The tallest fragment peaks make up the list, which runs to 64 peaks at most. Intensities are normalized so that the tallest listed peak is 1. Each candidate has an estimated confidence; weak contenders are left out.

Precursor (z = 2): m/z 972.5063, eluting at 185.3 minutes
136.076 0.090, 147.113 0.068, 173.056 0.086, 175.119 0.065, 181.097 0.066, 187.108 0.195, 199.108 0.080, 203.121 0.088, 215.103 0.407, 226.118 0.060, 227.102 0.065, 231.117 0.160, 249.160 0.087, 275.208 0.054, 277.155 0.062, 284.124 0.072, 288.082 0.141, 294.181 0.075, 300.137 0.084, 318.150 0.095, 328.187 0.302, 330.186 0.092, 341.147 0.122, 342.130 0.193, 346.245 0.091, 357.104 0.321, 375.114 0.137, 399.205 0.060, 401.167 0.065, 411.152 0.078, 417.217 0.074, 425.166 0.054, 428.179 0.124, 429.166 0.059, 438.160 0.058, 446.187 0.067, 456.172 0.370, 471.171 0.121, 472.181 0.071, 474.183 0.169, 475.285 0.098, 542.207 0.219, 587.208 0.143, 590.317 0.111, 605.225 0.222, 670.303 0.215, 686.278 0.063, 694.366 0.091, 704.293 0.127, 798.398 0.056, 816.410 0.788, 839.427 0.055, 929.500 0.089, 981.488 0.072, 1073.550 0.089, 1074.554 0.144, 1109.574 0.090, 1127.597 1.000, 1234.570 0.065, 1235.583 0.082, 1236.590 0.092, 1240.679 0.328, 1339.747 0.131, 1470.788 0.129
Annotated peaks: y1 147.113, y2 275.208, y3 346.245, y4 475.285, y5 590.317, y7 816.410, y8 929.500, y10 1127.597, y11 1240.679, y12 1339.747, y13 1470.788, b2 173.056, b3 288.082, b4 375.114, b5 474.183, b6 605.225, b7 704.293, y7-H2O 798.398, b4-H2O 357.104, b5-H2O 456.172, b6-H2O 587.208, b7-H2O 686.278, a5 446.187, int(PT-H2O) 181.097, int(SV) 187.108, int(PT) 199.108, int(VM-CO) 203.121, int(PE) 227.102, int(VM) 231.117, int(SVM-H2O) 300.137, int(SVM) 318.150, int(VMV) 330.186, int(PED) 342.130, int(SVMV) 417.217, int(PEDE) 471.171, int(PEDEA) 542.207, int(PEDEAK) 670.303
Proposed peptide: DGDSVMVLPTIPEDEAKK
Match confidence: fairly high, 90%
Modifications: none | Molecular formula: C83H138N20O31S | Share of listed intensity explained: 71% | Backbone bonds with an ion: 14 of 17 | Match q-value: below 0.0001 | From protein: Peroxiredoxin-6 (PRDX6, A0ABI7WE97) | Position in protein: 205-222

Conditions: The sample was obtained from Felis catus. Sample conditions: material: brain tissue; health: healthy. Cleaved with trypsin. Recorded with HCD fragmentation (instrument: Q Exactive HF).